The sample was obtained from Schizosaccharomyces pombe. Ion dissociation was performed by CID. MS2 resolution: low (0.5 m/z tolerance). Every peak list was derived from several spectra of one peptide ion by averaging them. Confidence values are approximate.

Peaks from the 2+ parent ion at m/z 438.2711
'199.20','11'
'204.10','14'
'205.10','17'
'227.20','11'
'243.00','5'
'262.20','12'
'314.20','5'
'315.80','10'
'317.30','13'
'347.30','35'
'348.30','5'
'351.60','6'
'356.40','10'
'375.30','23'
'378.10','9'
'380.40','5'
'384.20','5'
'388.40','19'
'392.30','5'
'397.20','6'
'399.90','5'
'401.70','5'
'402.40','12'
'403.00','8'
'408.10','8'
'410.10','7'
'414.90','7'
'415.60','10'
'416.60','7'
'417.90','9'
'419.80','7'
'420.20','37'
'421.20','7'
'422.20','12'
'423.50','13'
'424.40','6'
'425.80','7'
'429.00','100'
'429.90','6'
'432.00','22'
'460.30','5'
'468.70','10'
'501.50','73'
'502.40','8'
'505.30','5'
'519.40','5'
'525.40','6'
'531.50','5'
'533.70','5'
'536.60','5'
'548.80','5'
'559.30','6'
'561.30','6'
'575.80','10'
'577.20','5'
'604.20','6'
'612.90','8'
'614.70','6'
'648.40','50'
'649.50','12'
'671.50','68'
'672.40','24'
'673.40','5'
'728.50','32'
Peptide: FGGILAIGK
Conf.: 0.99
Molecular formula: C42H70N10O10 | Share of listed intensity explained: 43% | Protein: Serine/threonine-protein kinase tor1 (tor1, O14356) | Position in protein: 62-70 | Order not fixed by the main ion series: G8-K9
Identified fragments:
'199.20','11' unknown
'204.10','14' y2
'205.10','17' b2
'227.20','11' unknown
'243.00','5' unknown
'262.20','12' b3
'314.20','5' unknown
'315.80','10' unknown
'317.30','13' y3
'347.30','35' unknown
'348.30','5' unknown
'351.60','6' unknown
'356.40','10' unknown
'375.30','23' b4
'378.10','9' unknown
'380.40','5' unknown
'384.20','5' unknown
'388.40','19' y4
'392.30','5' unknown
'397.20','6' unknown
'399.90','5' unknown
'401.70','5' unknown
'402.40','12' unknown
'403.00','8' unknown
'408.10','8' unknown
'410.10','7' unknown
'414.90','7' unknown
'415.60','10' unknown
'416.60','7' unknown
'417.90','9' unknown
'419.80','7' unknown
'420.20','37' unknown
'421.20','7' unknown
'422.20','12' unknown
'423.50','13' unknown
'424.40','6' unknown
'425.80','7' unknown
'429.00','100' precursor-18^2
'429.90','6' unknown
'432.00','22' unknown
'460.30','5' unknown
'468.70','10' unknown
'501.50','73' y5
'502.40','8' y5 isotope
'505.30','5' unknown
'519.40','5' unknown
'525.40','6' unknown
'531.50','5' unknown
'533.70','5' unknown
'536.60','5' unknown
'548.80','5' unknown
'559.30','6' b6
'561.30','6' unknown
'575.80','10' unknown
'577.20','5' unknown
'604.20','6' unknown
'612.90','8' unknown
'614.70','6' unknown
'648.40','50' unknown
'649.50','12' unknown
'671.50','68' y7
'672.40','24' unknown
'673.40','5' unknown
'728.50','32' y8